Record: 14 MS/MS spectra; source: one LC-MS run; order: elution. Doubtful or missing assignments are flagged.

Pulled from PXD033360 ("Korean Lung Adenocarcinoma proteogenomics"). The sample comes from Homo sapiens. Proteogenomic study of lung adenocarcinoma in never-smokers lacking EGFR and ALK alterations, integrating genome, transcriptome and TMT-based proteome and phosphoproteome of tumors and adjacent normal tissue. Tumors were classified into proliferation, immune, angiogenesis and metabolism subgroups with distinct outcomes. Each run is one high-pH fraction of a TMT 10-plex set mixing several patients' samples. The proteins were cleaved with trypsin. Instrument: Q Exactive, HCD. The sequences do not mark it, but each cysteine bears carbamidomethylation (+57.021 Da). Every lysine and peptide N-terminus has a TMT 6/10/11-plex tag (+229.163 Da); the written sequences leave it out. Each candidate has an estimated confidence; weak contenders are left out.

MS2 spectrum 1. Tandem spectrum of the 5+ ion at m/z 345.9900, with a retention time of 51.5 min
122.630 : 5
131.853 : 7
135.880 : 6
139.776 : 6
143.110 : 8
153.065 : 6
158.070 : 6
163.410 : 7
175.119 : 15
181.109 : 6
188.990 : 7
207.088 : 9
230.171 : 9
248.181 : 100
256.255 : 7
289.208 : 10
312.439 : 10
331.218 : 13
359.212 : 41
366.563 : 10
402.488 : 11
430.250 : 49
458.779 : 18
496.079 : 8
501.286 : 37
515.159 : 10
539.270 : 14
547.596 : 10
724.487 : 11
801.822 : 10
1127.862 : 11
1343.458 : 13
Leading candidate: unknown

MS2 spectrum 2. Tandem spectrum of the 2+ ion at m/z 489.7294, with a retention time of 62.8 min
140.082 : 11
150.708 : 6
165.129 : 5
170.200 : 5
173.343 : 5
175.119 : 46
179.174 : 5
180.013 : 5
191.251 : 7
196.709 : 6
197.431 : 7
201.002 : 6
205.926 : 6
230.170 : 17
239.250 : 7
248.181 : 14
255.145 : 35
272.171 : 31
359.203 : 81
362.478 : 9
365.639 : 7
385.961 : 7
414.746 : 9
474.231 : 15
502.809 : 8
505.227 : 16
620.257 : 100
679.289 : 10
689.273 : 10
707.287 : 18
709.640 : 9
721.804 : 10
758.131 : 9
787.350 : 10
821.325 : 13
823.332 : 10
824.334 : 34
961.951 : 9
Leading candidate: unknown

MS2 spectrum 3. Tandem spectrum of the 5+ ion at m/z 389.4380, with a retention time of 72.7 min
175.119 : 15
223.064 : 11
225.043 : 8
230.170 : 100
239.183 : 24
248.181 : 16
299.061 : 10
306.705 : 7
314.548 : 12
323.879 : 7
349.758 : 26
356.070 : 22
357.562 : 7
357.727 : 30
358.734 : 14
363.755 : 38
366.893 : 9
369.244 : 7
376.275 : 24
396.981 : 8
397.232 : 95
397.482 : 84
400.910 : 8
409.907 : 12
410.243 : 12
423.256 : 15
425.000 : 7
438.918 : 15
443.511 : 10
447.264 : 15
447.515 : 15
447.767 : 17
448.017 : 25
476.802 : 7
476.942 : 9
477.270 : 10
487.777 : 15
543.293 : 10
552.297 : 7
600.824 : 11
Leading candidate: RKPEEESPRK (confidence 80%); alternatively something else (confidence 20%)
Peak annotations: 230.170 = intact tag | 306.705 = y3-NH3²⁺ | 323.879 = b4³⁺ | 358.734 = y4²⁺ | 363.755 = b2-NH3²⁺ | 366.893 = b5³⁺ | 376.275 = y1 | 409.907 = b6³⁺ | 410.243 = b6³⁺ 13C | 423.256 = y5²⁺ | 438.918 = b7³⁺ | 476.802 = b4-NH3²⁺ | 487.777 = y6²⁺ | 543.293 = y7-H2O²⁺ | 552.297 = y7²⁺ | 600.824 = y8²⁺

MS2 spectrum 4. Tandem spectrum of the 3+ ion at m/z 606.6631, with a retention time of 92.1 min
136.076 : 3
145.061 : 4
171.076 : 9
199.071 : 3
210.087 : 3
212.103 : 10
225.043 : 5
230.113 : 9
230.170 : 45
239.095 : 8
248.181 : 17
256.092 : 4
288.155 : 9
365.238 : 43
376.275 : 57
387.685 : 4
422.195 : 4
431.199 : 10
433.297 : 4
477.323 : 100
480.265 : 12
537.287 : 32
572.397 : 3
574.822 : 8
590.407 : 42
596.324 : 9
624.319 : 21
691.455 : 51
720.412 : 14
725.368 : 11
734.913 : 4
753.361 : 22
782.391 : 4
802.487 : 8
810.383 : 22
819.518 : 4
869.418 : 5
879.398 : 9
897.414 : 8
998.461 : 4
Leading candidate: unknown

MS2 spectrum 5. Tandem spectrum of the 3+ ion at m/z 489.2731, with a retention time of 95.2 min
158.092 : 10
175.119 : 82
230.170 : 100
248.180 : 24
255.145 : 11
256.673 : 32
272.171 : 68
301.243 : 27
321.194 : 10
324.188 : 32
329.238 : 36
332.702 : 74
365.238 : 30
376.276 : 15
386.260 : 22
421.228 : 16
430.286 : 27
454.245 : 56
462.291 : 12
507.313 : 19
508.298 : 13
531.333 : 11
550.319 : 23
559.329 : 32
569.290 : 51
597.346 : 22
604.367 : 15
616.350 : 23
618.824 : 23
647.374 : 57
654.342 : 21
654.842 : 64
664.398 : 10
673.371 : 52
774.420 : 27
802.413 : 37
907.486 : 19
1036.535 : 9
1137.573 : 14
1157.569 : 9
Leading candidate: none found

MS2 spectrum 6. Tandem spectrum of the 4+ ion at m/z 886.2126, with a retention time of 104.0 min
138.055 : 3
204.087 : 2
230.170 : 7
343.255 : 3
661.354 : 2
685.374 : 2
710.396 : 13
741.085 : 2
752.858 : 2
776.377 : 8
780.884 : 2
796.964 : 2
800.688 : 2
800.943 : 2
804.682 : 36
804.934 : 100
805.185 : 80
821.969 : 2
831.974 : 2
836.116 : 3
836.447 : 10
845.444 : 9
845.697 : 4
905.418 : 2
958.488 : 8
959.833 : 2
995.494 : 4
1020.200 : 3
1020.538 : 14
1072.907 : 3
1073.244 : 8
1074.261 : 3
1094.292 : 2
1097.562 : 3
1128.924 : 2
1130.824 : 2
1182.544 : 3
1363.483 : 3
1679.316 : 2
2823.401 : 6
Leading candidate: no reliable match

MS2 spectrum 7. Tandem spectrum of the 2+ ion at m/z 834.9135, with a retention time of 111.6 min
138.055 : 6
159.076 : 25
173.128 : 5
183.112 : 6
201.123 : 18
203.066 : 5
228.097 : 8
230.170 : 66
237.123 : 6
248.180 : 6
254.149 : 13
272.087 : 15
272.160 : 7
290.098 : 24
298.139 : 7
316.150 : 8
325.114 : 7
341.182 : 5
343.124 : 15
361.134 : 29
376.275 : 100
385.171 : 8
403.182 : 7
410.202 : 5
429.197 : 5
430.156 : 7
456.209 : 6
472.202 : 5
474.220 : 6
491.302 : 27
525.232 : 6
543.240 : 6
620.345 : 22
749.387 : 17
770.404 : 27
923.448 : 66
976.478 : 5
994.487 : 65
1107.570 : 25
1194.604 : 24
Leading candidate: no reliable match

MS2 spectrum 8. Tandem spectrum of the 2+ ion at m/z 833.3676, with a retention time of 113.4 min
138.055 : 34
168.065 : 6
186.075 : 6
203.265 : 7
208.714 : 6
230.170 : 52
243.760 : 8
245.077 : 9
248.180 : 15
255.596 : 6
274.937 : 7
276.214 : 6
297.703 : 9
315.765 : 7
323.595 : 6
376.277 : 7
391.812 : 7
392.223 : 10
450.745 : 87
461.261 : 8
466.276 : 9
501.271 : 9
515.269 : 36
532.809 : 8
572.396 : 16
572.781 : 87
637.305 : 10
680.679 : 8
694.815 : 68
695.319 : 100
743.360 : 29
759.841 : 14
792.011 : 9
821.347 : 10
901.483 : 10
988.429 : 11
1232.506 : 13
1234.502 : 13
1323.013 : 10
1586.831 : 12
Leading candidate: unidentified

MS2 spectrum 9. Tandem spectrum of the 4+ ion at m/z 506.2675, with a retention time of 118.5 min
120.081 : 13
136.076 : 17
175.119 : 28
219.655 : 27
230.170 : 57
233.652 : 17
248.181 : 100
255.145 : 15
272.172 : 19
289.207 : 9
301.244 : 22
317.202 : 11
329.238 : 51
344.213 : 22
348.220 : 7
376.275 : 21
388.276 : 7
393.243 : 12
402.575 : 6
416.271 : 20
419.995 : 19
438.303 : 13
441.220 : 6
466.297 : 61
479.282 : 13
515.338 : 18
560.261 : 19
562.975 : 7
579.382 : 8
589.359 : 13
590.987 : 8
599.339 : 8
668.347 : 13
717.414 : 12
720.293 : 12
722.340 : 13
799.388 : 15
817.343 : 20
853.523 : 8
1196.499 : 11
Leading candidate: no confident match

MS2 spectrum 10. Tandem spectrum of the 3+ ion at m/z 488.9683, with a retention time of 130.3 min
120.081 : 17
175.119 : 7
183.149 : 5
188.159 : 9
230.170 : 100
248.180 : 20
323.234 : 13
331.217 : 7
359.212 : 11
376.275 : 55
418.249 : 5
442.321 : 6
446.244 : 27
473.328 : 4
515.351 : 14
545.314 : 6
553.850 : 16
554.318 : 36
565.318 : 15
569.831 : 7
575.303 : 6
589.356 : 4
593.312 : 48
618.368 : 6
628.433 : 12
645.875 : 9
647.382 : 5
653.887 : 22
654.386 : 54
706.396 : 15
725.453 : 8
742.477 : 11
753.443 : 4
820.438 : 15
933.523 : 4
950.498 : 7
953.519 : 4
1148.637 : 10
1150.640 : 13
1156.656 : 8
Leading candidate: ESFLNLRK (confidence 95%)
Mass error: -2.4 ppm; Taxon: Homo sapiens; Residues the ladder does not order: none
Peak annotations: 120.081 = immonium F | 230.170 = intact tag | 323.234 = y3²⁺ | 331.217 = a1 | 359.212 = b1 | 376.275 = y1 | 418.249 = a2 | 446.244 = b2 | 515.351 = y2-NH3 | 545.314 = b7²⁺ | 553.850 = y7²⁺ | 565.318 = a3 | 575.303 = b3-H2O | 593.312 = b3 | 628.433 = y3-NH3 | 706.396 = b4 | 742.477 = y4-NH3 | 820.438 = b5 | 933.523 = b6

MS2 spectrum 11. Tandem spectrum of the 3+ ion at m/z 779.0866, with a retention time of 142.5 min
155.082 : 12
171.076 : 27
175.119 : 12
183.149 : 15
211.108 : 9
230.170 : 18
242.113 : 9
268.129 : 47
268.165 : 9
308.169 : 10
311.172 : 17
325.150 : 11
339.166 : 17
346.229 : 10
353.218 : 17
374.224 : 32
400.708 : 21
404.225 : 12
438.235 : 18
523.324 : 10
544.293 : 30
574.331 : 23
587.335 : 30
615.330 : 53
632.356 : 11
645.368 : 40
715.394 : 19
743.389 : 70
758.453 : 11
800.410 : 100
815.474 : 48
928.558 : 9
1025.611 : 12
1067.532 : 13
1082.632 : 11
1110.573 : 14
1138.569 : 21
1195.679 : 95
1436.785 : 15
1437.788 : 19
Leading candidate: no reliable match

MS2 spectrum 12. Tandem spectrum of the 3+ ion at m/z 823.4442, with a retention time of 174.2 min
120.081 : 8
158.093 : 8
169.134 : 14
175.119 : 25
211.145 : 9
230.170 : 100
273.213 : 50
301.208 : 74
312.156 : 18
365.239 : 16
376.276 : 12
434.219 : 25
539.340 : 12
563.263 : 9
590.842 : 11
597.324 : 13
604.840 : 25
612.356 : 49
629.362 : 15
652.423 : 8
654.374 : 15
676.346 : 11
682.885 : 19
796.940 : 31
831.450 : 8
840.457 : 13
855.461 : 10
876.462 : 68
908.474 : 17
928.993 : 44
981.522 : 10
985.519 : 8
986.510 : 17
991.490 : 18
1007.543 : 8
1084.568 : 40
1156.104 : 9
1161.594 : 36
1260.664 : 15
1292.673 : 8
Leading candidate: no reliable match

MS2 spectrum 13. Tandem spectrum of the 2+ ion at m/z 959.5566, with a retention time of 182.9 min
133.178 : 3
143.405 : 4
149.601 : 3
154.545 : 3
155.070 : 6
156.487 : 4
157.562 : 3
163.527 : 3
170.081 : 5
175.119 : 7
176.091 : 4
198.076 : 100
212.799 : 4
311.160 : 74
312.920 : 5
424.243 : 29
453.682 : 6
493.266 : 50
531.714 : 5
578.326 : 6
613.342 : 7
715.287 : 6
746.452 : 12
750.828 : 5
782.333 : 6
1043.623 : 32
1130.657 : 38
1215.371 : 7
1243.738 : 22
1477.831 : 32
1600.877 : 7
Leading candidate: none found

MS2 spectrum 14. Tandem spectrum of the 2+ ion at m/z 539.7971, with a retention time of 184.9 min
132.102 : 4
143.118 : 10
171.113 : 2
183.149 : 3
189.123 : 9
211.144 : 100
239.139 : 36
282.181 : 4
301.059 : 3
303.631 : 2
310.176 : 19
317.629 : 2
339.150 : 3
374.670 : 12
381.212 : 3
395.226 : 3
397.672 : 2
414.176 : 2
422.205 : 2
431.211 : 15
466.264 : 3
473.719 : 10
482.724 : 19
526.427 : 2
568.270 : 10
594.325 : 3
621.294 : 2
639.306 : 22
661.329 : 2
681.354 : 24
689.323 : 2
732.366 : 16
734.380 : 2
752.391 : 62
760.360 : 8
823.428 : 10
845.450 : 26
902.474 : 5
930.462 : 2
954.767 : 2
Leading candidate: unknown